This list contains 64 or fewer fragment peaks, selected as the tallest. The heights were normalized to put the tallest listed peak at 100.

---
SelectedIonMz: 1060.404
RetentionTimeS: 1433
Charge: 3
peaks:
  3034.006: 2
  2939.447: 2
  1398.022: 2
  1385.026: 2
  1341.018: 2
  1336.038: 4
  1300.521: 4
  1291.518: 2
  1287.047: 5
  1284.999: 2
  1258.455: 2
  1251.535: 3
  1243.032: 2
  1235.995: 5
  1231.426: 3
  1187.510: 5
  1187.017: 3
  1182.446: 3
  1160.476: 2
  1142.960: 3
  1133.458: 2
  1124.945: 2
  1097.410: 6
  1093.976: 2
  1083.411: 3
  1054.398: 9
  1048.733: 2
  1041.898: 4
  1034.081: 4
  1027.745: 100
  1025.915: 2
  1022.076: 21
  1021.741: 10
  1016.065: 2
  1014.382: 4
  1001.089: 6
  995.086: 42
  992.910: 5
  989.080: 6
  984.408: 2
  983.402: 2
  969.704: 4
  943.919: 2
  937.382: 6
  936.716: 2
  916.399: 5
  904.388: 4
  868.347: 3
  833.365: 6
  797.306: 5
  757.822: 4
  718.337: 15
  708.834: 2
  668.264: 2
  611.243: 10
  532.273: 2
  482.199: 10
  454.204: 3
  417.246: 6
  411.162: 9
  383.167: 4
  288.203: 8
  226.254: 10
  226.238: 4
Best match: SGEHAEGEANDS[Phospho]QSGEKKEDT[Phospho]DGEDEIR, probability 55% or SGEHAEGEANDSQS[Phospho]GEKKEDT[Phospho]DGEDEIR, probability 45%
The peaks do not settle the modification site.
Neutral mass: 3178.190 Da
Fragment annotation for the leading candidate:
y(2): 288.203
y(3): 417.246
y(4): 532.273
y(6): 718.337
y(7): 833.365
y(8): 1014.382
y(10): 1258.455
y(12)^2: 757.822
y(17)^2: 1041.898
y(24)^2: 1385.026
b(4): 411.162
b(5): 482.199
b(6): 611.243
b(7): 668.264
b(8): 797.306
b(9): 868.347
b(11): 1097.410
b(20)^2: 1083.411
y(8)-98: 916.399
y(10)-98: 1160.476
y(12)-98^2: 708.834
y(17)-98^2: 992.910
y(20)-98^2: 1142.960
y(22)-98^2: 1235.995
y(23)-98^2: 1300.521
y(24)-98^2: 1336.038
b(21)-98^2: 1124.945
b(22)-98^2: 1182.446
a(4): 383.167
a(5): 454.204
precursor-98^3: 1027.745
precursor-18^3: 1054.398

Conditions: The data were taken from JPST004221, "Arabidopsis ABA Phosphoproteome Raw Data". The sample analysed here came from Arabidopsis thaliana. Sample conditions: strain: Col-0; genotype: wild type; material: root; treatment: abscisic acid (ABA); dose: 50 µM; time: 0 min; extract: phosphopeptide enrichment (HAMMOC). Protease for the digest: trypsin. Setup: Q Exactive, HCD.